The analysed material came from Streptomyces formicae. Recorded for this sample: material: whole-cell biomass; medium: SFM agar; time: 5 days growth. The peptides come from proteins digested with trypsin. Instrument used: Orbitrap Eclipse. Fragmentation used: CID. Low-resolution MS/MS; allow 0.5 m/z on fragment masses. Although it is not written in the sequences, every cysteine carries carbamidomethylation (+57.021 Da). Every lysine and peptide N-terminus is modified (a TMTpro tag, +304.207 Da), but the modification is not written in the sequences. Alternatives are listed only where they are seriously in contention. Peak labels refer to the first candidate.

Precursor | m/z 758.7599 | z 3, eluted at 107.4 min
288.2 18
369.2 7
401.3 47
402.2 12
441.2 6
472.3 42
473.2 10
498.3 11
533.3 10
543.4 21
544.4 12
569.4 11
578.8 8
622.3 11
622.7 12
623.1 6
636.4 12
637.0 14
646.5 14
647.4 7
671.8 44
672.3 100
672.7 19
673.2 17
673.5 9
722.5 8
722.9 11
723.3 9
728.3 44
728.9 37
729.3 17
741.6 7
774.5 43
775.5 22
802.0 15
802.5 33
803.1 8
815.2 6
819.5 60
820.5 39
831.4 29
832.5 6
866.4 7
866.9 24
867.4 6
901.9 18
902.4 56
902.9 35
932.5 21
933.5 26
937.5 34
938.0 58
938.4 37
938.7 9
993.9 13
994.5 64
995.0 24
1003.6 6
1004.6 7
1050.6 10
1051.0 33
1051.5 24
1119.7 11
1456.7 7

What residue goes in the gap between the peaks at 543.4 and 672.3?
The match is glutamate (E): gap 128.9, residue mass 129.0.

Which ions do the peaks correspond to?
y2 = 288.2; y3 = 401.3; y4 = 472.3; y5 = 543.4; y6 = 672.3; y7 = 819.5; y8 = 932.5; y9 = 1003.6; y13²⁺ = 722.5; y15²⁺ = 815.2; b2 = 533.3; b3 = 646.5; b4 = 774.5; b5 = 831.4; b8²⁺ = 578.8; b9²⁺ = 636.4; b10²⁺ = 671.8; b11²⁺ = 728.3; b12²⁺ = 802.0; b13²⁺ = 866.9; b14²⁺ = 902.4; b15²⁺ = 938.0; b16²⁺ = 994.5; b17²⁺ = 1051.0; y3 isotope = 402.2; y4 isotope = 473.2; b3 isotope = 647.4; b4 isotope = 775.5; y7 isotope = 820.5; b5 isotope = 832.5

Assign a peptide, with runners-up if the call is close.
VEIQGPLDDALFEAALLR, very high